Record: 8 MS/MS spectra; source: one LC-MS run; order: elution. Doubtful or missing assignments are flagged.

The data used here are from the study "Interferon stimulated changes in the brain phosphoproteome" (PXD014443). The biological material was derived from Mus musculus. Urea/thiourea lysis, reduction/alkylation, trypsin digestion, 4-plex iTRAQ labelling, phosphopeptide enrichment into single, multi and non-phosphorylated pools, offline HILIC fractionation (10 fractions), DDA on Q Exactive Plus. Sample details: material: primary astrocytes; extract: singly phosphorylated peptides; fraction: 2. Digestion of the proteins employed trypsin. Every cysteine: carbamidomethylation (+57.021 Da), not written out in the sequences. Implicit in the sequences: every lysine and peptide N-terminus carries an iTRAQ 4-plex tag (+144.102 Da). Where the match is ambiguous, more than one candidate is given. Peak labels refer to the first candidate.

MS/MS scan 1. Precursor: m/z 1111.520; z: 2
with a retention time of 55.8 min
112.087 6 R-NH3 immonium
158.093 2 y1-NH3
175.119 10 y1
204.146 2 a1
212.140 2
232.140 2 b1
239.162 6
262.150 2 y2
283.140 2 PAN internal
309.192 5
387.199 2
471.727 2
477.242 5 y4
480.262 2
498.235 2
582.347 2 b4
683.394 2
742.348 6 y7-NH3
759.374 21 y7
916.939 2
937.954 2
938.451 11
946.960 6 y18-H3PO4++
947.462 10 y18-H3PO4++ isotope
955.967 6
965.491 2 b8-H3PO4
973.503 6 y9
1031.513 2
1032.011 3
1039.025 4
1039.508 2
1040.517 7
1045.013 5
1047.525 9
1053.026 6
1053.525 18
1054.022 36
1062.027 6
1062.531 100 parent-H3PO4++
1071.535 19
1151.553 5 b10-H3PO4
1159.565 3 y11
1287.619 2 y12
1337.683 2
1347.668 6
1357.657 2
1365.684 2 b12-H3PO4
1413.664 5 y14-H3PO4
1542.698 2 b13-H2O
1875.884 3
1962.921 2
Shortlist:
#1 SPPREGS[+79.9663]QGELTPANSQSR	0.99
Calculated monoisotopic mass: 2221.0246 Da
Bond coverage: 9 of 18
From protein: COP9 signalosome complex subunit 1 (Gps1, Q99LD4)

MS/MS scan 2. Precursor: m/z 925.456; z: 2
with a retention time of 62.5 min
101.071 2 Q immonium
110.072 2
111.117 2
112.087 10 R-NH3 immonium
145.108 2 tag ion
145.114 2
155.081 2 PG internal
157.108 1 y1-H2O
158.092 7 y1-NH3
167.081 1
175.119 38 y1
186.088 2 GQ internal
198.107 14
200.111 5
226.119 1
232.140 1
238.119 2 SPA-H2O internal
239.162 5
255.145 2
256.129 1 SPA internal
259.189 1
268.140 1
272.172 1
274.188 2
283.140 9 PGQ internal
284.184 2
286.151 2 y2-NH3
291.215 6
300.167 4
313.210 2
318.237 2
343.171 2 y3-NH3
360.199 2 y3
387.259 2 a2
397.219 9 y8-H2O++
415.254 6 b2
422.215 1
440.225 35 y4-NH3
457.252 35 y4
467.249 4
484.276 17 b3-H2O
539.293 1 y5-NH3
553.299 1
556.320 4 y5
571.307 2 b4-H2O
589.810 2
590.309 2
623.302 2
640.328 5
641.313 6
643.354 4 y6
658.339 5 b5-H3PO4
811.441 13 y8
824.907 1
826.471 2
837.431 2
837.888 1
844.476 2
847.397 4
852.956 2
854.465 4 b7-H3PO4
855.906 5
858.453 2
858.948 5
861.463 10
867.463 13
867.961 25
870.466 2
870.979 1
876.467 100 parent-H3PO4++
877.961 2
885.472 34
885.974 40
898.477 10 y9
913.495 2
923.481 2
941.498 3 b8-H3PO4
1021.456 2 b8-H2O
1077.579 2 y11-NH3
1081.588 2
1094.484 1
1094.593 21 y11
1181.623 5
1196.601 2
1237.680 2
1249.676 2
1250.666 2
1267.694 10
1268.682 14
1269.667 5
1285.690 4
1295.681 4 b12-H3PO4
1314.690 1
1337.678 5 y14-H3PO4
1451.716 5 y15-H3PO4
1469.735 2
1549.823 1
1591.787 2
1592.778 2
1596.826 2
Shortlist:
#1 RNSSS[+79.9663]PVSPASVPGQR	0.60
#2 RNS[+79.9663]SSPVSPASVPGQR	0.20
#3 RNSS[+79.9663]SPVSPASVPGQR	0.20
The doubt is over which residue is modified.
From protein: Probable E3 ubiquitin-protein ligase IRF2BPL (Irf2bpl, Q8K3X4)

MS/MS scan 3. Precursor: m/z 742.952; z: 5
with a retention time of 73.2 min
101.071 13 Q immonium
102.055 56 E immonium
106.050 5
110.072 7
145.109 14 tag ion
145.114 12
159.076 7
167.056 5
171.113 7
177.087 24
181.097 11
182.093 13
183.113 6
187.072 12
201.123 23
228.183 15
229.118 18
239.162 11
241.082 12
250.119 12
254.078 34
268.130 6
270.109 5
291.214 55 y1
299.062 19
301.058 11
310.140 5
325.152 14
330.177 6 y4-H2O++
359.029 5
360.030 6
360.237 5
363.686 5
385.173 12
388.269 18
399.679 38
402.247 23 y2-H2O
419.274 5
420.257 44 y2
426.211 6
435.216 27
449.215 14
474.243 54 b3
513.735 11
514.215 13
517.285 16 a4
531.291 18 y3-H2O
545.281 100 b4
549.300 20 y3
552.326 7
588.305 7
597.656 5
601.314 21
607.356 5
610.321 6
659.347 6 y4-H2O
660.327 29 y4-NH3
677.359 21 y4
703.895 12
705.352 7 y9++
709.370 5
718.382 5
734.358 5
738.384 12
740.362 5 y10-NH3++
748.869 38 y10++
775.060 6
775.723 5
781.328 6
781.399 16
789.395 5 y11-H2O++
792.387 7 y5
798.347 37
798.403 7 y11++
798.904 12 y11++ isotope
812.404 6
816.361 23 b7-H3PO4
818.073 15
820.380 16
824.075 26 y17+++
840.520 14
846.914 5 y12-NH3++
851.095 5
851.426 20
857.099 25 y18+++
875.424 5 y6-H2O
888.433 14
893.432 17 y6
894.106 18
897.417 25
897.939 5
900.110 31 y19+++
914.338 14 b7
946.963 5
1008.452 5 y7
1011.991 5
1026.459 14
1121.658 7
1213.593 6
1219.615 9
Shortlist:
#1 QSNAS[+79.9663]SDVEVEEKETNVSKEDTDQEEK	0.70
#2 QSNASS[+79.9663]DVEVEEKETNVSKEDTDQEEK	0.30
The doubt is over which residue is modified.
From protein: PC4 and SFRS1-interacting protein (Psip1, Q99JF8)

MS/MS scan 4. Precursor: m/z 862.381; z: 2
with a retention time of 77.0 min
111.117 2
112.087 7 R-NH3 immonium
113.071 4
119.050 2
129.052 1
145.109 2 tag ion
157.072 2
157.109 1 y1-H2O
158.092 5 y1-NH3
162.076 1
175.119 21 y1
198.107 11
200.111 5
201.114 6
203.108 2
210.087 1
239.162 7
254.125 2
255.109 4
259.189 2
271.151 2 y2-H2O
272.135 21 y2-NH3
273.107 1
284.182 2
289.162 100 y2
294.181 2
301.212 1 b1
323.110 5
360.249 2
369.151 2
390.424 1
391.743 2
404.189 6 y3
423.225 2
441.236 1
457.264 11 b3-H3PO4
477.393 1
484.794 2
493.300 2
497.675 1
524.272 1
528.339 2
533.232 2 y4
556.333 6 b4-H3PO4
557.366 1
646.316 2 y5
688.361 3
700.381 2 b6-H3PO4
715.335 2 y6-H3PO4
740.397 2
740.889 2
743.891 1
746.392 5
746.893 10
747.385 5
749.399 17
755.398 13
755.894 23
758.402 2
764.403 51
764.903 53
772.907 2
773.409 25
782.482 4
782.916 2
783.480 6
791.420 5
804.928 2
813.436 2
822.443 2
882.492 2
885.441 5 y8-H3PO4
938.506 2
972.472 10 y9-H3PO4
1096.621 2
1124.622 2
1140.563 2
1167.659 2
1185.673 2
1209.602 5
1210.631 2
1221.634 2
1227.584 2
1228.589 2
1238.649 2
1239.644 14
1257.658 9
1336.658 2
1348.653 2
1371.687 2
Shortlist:
#1 RS[+79.9663]SVSGIS[+79.9663]LEDNR	0.55
#2 RSS[+79.9663]VSGIS[+79.9663]LEDNR	0.45
The doubt is over which residue is modified.
From protein: PDZ and LIM domain protein 4 (Pdlim4, P70271)

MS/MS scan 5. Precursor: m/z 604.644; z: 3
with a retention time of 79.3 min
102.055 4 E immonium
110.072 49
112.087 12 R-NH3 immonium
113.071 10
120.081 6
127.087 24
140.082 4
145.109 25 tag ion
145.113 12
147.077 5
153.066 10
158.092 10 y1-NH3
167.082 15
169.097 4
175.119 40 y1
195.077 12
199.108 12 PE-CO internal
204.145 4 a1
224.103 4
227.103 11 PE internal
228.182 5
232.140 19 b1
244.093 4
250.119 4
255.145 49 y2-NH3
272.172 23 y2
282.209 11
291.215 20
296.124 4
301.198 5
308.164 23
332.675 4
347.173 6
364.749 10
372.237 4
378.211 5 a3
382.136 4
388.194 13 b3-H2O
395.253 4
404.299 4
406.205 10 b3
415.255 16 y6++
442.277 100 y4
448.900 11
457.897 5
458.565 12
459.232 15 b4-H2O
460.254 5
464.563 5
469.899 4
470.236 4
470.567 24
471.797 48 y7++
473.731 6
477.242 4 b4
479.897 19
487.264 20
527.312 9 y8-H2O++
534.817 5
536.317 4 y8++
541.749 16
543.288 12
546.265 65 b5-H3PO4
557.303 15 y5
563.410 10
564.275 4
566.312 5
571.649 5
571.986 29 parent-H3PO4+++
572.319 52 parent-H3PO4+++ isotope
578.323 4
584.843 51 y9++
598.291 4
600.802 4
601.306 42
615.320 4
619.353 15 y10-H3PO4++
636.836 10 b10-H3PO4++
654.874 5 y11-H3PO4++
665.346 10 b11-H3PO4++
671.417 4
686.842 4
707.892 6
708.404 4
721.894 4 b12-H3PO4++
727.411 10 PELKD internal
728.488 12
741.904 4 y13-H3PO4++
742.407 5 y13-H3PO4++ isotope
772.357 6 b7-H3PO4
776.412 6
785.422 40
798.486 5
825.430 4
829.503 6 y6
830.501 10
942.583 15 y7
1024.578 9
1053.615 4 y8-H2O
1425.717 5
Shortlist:
#1 SSSAS[+79.9663]PELKDGLPR	0.99
Calculated monoisotopic mass: 1810.9070 Da
Bond coverage: 11 of 13
From protein: Serine/arginine repetitive matrix protein 2 (Srrm2, Q8BTI8)

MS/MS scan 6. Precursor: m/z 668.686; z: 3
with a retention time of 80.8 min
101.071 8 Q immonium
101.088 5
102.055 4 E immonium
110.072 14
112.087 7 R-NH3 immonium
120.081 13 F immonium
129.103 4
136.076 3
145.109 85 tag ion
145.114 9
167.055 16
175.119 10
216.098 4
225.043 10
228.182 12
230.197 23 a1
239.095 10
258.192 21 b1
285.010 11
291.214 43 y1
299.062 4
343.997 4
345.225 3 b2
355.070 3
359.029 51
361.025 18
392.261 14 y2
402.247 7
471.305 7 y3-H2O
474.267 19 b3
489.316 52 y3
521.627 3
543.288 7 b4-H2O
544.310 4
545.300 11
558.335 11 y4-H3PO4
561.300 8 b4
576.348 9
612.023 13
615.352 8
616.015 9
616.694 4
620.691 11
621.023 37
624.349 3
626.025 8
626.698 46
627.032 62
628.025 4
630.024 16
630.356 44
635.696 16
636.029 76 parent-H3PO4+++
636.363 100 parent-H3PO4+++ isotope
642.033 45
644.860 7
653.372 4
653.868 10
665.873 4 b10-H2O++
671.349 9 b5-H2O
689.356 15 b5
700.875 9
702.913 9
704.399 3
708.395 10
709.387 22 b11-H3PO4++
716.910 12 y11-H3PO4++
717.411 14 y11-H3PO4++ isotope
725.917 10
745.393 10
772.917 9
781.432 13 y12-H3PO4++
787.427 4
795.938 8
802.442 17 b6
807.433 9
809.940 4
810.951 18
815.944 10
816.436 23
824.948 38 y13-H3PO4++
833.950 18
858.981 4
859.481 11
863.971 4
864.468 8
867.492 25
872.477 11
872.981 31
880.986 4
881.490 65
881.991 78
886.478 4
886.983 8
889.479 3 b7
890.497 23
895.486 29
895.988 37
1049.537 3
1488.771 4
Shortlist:
#1 LSESQLSFRRS[+79.9663]PTK	0.85
#2 LSESQLS[+79.9663]FRRSPTK	0.10
The doubt is over which residue is modified.
Calculated monoisotopic mass: 2003.0445 Da
Bond coverage: 10 of 13
From protein: RNA-binding protein 14 (Rbm14, Q8C2Q3)

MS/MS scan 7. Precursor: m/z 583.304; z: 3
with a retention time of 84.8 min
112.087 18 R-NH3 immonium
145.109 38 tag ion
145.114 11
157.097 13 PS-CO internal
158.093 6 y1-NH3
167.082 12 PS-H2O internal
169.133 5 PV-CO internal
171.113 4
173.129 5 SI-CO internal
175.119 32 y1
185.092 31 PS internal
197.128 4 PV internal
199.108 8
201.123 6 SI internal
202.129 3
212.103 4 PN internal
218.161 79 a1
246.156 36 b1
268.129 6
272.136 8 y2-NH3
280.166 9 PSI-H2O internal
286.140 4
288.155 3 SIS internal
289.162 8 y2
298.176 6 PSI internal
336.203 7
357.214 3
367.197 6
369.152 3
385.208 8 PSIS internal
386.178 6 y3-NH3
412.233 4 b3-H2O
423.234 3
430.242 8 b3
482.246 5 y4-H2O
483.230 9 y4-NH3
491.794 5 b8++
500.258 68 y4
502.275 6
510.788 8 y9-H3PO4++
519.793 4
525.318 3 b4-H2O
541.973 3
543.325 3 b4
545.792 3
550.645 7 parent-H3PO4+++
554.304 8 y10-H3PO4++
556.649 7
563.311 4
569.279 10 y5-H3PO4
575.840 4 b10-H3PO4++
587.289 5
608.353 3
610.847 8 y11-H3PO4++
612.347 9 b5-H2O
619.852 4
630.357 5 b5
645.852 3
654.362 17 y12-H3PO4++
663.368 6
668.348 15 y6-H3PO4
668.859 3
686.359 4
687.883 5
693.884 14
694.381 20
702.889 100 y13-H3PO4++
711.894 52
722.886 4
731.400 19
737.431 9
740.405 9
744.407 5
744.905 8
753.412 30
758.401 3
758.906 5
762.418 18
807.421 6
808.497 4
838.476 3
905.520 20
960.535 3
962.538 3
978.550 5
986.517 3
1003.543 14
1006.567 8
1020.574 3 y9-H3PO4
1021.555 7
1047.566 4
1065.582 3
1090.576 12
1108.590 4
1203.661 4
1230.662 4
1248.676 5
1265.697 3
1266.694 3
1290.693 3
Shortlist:
#1 TPSISPVRVS[+79.9663]PNNR	0.90
#2 TPSIS[+79.9663]PVRVSPNNR	0.10
The doubt is over which residue is modified.
Calculated monoisotopic mass: 1746.8900 Da
Bond coverage: 8 of 13
From protein: Catenin delta-2 (Ctnnd2, O35927)

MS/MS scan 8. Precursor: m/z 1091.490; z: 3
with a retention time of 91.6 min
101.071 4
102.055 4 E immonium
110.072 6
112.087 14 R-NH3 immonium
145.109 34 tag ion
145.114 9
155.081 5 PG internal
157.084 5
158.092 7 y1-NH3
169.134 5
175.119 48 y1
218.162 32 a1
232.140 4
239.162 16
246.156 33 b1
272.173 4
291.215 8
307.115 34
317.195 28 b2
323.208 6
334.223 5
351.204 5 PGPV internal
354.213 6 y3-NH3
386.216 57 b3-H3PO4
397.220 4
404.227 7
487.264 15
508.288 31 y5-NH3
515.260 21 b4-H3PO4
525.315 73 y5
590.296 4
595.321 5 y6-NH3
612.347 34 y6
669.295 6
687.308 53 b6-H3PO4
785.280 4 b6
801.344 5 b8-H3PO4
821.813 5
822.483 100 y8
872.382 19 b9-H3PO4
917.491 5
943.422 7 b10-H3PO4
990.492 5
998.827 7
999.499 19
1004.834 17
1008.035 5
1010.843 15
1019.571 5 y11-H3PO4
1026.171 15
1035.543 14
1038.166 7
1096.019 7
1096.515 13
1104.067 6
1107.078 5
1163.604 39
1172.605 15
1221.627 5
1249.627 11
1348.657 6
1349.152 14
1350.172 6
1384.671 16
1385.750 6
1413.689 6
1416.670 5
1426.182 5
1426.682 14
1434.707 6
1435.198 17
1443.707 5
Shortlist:
#1 TAS[+79.9663]EGDGGAAGGAGTAGGRPM[+15.9949]SVAGS[+79.9663]PLSPGPVR	0.85
#2 something else	0.15
Calculated monoisotopic mass: 3271.4452 Da
Bond coverage: 7 of 33
From protein: Insulin receptor substrate 2 (Irs2, P81122)